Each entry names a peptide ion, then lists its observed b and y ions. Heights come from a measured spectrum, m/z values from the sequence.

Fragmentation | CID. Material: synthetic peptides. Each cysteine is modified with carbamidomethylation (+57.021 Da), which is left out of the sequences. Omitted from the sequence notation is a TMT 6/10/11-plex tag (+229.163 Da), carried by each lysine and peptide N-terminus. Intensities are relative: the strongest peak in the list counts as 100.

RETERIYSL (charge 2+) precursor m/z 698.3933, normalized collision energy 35
219.134   2 y2, 373.206   3 b4^2+, 382.197   3 y3, 386.271   22 b1, 451.256   30 b5^2+
495.281   2 y4, 507.798   7 b6^2+, 515.314   11 b2, 589.330   39 b7^2+, 616.362   9 b3
632.846   100 b8^2+, 651.382   51 y5, 745.404   35 b4, 780.425   3 y6, 881.473   21 y7
901.505   1 b5, 1010.515   31 y8, 1177.653   1 b7

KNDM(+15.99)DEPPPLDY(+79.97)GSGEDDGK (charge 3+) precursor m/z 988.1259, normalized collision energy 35
351.239   3 b2^2+, 376.276   10 y1, 408.753   24 b3^2+, 433.297   30 y2, 497.238   1 y8^2+
539.784   43 b5^2+, 548.324   13 y3, 587.428   5 b1, 604.305   43 b6^2+, 618.753   1 y9^2+
652.831   9 b7^2+, 663.351   6 y4, 676.266   1 y10^2+, 701.471   7 b2, 732.808   2 y11^2+
749.884   2 b9^2+, 781.335   9 y12^2+, 792.394   4 y5, 806.426   4 b10^2+, 816.498   16 b3
829.861   15 y13^2+, 849.415   8 y6, 863.940   41 b11^2+, 878.387   100 y14^2+, 936.447   16 y7
942.909   5 y15^2+, 963.533   8 b4, 993.469   4 y8, 1013.965   2 b13^2+, 1057.481   3 b14^2+
1073.940   2 y17^2+, 1078.560   13 b5, 1085.992   2 b15^2+, 1131.453   2 y18^2+, 1150.513   6 b16^2+
1188.475   2 y19^2+, 1207.603   50 b6, 1236.498   22 y9, 1265.540   20 b18^2+, 1304.656   7 b7
1351.525   8 y10, 1401.708   3 b8, 1464.609   2 y11, 1561.662   4 y12, 1658.715   7 y13
1755.768   9 y14

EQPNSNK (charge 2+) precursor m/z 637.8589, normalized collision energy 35
359.213   36 b1, 376.276   9 y1, 487.271   69 b2, 490.319   9 y2, 577.351   14 y3
584.324   11 b3, 691.394   6 y4, 698.367   9 b4, 785.399   5 b5, 788.446   100 y5
899.442   24 b6, 916.505   25 y6